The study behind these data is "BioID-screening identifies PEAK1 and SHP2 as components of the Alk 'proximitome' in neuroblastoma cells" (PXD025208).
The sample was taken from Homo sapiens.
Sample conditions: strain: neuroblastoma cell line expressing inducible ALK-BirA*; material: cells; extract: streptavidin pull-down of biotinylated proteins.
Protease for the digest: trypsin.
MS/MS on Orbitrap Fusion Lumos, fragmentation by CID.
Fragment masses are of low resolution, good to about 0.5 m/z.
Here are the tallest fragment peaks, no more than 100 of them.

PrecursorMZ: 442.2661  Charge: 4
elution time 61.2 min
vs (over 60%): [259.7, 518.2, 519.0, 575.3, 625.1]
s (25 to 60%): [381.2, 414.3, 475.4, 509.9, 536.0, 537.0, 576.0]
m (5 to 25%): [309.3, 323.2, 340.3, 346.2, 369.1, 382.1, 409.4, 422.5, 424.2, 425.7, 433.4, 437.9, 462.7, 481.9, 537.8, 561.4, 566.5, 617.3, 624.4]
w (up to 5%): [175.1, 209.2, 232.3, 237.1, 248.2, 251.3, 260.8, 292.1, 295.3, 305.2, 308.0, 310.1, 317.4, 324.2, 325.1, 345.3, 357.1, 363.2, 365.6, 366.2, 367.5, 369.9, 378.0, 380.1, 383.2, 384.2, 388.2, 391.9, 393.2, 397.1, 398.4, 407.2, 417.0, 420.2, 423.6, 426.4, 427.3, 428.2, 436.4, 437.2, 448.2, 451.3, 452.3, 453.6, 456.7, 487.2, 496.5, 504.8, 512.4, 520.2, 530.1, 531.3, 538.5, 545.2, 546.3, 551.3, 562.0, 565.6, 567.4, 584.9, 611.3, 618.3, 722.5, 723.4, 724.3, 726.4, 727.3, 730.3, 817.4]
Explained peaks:
ion	m/z
y3 +GC(+45.99)R	381.2
y4 +H	518.2
y4^2	259.7
y5 +V	617.3
y5^2	309.3
y6 +I	730.3
y7 +S	817.4
y7^2	409.4
b2^2 +(+304.21)-K(+304.21)L	425.7
b3^2 +V	475.4
b4^2 +S	519.0
b5^2 +I	575.3
b6^2 +V	625.1
b7^3 +H	462.7
b5-H2O^2	566.5
precursor-H2O^4	437.9
y3 iso1	382.1
y5 iso1	618.3
Peptide matches:
1. (+304.21)-K(+304.21)LVSIVHGC(+45.99)R | 99%
Chemical formula: C65[13C]14H138N18[15N]4O18S2
Calculated mass: 1765.0352 Da
Mass error: +0.1 ppm
Bond coverage: 6 of 9
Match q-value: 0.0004
Protein: Extended synaptotagmin-1 (ESYT1, Q9BSJ8)
Position in protein: 987-996
Taxon: Homo sapiens
Precursor neutral mass: 1765.035 Da